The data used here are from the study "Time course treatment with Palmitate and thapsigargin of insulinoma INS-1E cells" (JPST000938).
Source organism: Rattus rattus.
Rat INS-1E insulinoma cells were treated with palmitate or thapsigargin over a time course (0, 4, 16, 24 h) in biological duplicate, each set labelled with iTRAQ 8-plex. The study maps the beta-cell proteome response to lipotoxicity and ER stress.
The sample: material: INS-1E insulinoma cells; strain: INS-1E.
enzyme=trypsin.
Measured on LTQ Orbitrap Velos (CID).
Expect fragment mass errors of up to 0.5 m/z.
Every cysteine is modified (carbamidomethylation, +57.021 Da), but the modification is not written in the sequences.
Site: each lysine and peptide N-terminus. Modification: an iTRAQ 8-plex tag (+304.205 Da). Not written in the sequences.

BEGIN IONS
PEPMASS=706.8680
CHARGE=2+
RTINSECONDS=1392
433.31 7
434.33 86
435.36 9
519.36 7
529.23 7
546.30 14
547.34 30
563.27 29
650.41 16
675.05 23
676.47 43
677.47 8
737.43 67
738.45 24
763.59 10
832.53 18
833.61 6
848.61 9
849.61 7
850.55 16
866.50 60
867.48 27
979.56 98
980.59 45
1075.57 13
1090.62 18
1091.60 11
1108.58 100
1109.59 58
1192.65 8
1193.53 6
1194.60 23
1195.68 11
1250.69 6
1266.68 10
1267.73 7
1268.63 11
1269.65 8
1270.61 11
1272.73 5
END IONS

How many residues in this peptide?
Residues: 9.

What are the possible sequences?
EIESSPQYR (confidence 0.99)

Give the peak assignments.
- y8, 979.56
- b1, 434.33
- y6, 737.43
- y7, 866.50
- y8 M+1, 980.59
- b3, 676.47
- b2, 547.34
- y4, 563.27
- y7 M+1, 867.48
- y6 M+1, 738.45
- b5-H2O, 832.53
- y5, 650.41
- b5, 850.55
- y4-NH3, 546.30
- b7, 1075.57
- b4, 763.59
- b1 M+1, 435.36
- b3 M+1, 677.47
- a2, 519.36
- b5-H2O M+1, 833.61

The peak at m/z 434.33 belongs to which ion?
The peak at m/z 434.33 is the ion b1, which here means the first residue (E), charge 1+.

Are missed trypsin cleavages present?
None were missed.

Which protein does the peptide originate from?
Ataxin 2-like (Atxn2l, A0A0G2JYE0, Rattus norvegicus), residues 300 to 308; number of other genes with the same peptide: 1.

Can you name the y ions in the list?
y4, y5, y6, y7 and y8.